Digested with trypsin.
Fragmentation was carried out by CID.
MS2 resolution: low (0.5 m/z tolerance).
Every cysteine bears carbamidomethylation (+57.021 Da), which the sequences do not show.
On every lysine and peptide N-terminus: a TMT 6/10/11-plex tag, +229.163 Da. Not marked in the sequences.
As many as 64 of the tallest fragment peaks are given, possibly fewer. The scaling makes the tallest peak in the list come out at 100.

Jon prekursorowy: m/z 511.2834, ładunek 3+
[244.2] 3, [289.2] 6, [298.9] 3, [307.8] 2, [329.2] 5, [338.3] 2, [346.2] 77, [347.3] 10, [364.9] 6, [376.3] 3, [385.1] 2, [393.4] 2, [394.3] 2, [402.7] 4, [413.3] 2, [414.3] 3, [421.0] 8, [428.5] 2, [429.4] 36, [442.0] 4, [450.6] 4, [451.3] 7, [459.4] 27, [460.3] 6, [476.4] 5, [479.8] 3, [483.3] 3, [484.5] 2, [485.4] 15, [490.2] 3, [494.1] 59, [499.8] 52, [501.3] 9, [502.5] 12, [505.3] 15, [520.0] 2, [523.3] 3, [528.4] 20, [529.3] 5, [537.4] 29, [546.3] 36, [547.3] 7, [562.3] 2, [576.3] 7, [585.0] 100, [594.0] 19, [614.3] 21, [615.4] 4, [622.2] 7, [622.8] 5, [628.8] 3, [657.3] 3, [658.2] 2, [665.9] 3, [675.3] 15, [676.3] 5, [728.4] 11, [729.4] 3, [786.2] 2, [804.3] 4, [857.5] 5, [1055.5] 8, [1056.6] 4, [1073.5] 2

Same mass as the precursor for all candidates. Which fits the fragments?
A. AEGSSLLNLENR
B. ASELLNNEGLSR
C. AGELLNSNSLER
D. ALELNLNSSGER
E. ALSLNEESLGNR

Answer E: ALSLNEESLGNR.

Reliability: secure
Annotated peaks: 289.2 y2 +NR; 346.2 y3 +G; 546.3 y5 +SL; 675.3 y6 +E; 338.3 y6++; 804.3 y7 +E; 402.7 y7++; 414.3 b2 +AL; 501.3 b3 +S; 614.3 b4 +L; 728.4 b5 +N; 857.5 b6 +E; 429.4 b6++; 494.1 b7++ +E; 1073.5 b8 +S; 537.4 b8++; 594.0 b9++ +L; 657.3 y6-H2O; 483.3 b3-H2O; 1055.5 b8-H2O; 528.4 b8-H2O++; 585.0 b9-H2O++; 459.4 y4 or y8++; 505.3 p-H2O+++; 547.3 y5 13C; 615.4 b4 13C; 676.3 y6 13C; 729.4 b5 13C; 1056.6 b8-H2O 13C